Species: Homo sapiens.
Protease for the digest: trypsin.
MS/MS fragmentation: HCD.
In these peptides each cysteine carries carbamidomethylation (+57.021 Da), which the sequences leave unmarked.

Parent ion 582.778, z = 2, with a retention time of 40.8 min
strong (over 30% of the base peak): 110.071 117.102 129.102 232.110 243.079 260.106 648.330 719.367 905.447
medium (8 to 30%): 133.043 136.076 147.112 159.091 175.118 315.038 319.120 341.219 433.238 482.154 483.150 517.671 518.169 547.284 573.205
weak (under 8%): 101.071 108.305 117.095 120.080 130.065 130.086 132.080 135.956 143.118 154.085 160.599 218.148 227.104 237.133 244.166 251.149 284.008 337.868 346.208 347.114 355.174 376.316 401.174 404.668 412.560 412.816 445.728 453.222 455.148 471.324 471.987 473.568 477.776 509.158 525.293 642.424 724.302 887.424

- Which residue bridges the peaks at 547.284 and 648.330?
  Observed difference: 101.046. Matching residue: threonine (T). Residue mass: 101.048.

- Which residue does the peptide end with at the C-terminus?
  K = lysine.

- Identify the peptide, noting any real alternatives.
  VCWATNSQAK
Conf.: near certain, 99%
Alternative assignments: -

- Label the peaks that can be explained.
  905.447 = y8 | 719.367 = y7 | 260.106 = b2 | 648.330 = y6 | 129.102 = y1-H2O | 232.110 = a2 | 159.091 = immonium W | 319.120 = internal-CW-CO | 147.112 = y1 | 133.043 = immonium C(cam) | 547.284 = y5 | 433.238 = y4 | 130.086 = y1-NH3 | 218.148 = y2 | 347.114 = internal-CW | 101.071 = immonium Q | 346.208 = y3 | 453.222 = y8 2+

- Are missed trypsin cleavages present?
  Missed sites: 0.

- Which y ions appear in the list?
  y1, y2, y3, y4, y5, y6, y7 and y8.

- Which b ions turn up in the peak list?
  b2.